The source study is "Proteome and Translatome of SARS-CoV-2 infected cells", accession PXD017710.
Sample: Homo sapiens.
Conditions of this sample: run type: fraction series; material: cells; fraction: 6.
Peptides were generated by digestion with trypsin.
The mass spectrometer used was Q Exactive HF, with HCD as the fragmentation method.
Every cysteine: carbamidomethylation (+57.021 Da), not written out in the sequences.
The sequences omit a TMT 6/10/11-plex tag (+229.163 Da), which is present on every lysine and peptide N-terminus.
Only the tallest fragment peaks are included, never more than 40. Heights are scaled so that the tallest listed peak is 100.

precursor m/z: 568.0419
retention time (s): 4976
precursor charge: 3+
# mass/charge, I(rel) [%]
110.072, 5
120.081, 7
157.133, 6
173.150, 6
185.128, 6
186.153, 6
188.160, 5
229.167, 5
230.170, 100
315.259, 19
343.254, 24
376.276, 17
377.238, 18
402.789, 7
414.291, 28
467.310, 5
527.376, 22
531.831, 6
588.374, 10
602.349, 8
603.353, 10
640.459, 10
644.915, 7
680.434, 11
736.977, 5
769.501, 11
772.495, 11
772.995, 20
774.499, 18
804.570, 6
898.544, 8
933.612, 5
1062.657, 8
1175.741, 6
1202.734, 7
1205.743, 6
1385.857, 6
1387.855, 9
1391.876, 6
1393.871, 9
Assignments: 230.170 whole tag; 414.291 b2; 343.254 b1; 527.376 b3; 315.259 a1; 376.276 y1; 680.434 y8^2+; 769.501 b5; 588.374 y6^2+; 640.459 b4; 898.544 b6; 1062.657 y5; 402.789 y3^2+; 644.915 y7^2+; 157.133 internal AL-CO; 804.570 y3; 185.128 internal AL; 1175.741 y6; 531.831 y5^2+; 467.310 y4^2+; 933.612 y4
Candidate: IALLEEAKK (0.99)
Modified residues: only the fixed ones
Theoretical neutral mass: 1701.1009 Da
Mass error: +1.7 ppm
Bonds covered: 7 of 8
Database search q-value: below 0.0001
Protein: Radixin (RDX, P35241)
Taxon: Homo sapiens
Residues the ladder does not order: A7-K8